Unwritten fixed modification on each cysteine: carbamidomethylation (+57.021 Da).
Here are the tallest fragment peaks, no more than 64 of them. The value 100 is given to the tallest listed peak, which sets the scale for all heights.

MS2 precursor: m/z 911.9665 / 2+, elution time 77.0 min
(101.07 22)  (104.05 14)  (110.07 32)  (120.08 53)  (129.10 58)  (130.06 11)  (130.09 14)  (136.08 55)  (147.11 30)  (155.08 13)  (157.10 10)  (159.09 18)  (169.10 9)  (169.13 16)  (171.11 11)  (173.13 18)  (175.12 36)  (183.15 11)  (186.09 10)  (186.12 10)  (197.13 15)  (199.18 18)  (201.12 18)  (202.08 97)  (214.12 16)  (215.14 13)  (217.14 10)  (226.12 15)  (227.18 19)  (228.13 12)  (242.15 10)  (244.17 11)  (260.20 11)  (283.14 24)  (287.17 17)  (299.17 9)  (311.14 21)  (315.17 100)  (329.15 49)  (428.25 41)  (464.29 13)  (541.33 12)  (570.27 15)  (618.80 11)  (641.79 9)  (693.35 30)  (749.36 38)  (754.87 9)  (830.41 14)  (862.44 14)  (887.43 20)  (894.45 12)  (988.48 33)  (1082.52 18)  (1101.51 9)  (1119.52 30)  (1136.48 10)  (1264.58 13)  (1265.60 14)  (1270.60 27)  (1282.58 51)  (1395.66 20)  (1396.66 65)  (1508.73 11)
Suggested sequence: SNILIYMTGHGGN(+0.98)GFLK
P(correct): 95%
Runners-up: none in contention
Monoisotopic mass: 1821.9084 Da | Precursor mass error: +5.5 ppm | Explained intensity: 58% | From protein: GPI-anchor transamidase (PIGK, Q92643)
What each peak is: 315.17 (b3), 202.08 (b2), 129.10 (y1-H2O), 136.08 (imm. Y), 120.08 (imm. F), 1282.58 (y12), 428.25 (b4), 988.48 (y10), 110.07 (imm. H), 147.11 (y1), 693.35 (y7), 1119.52 (y11), 887.43 (y9), 1395.66 (y13), 227.18 (internal IL), 199.18 (internal IL-CO), 287.17 (a3), 104.05 (imm. M), 130.09 (y1-NH3), 830.41 (y8), 1265.60 (y12-H2O isotope), 1264.58 (y12-H2O), 464.29 (y4), 228.13 (internal NI), 541.33 (b5), 1508.73 (y14), 260.20 (y2), 1101.51 (y11-H2O), 641.79 (y12²⁺), 754.87 (y14²⁺)

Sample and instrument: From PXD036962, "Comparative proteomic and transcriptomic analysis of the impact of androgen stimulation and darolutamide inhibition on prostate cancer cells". The sample comes from Homo sapiens. Sample conditions: strain: VCaP; material: prostate cancer cell line. The digesting enzyme was trypsin. MS instrument: Q Exactive Plus | fragmentation: HCD.